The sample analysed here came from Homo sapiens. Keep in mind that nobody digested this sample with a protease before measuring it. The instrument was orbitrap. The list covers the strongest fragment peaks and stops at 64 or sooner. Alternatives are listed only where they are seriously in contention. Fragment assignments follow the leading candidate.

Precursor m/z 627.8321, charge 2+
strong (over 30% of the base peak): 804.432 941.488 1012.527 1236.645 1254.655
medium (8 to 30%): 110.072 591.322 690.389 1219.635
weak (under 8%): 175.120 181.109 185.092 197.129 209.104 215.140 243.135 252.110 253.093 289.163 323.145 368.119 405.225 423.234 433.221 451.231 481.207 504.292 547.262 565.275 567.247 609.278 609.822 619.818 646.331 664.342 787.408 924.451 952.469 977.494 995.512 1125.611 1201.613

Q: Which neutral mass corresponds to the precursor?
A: From (m/z − 1.00728) × 2 we get 1253.650 Da.

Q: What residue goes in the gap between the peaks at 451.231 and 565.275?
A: The residue mass of asparagine (N) is 114.043, which matches the gap of 114.044.

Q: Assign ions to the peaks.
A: 110.072 is imm. H; 175.120 is y1; 181.109 is AH-28 internal; 209.104 is AH internal; 215.140 is a2; 243.135 is b2; 252.110 is HN internal; 289.163 is y2; 323.145 is AHN internal; 423.234 is a4; 433.221 is b4-18; 451.231 is b4; 504.292 is y4; 547.262 is b5-18; 565.275 is b5; 591.322 is y5; 646.331 is b6-18; 664.342 is b6; 690.389 is y6; 787.408 is y7-17; 804.432 is y7; 941.488 is y8; 995.512 is y9-17; 1012.527 is y9; 1125.611 is y10; 1254.655 is precursor

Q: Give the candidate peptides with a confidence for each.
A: EIAHNVSSKNR
Reliability: 0.99

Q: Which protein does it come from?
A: Large ribosomal subunit protein eL32 (RPL32, P62910), residues 98 to 108.

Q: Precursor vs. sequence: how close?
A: The error is +1.6 ppm relative to the theoretical m/z of 627.8311.

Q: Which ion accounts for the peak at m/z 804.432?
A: m/z 804.432 represents y7, namely the last 7 residues (NVSSKNR), charge 1+.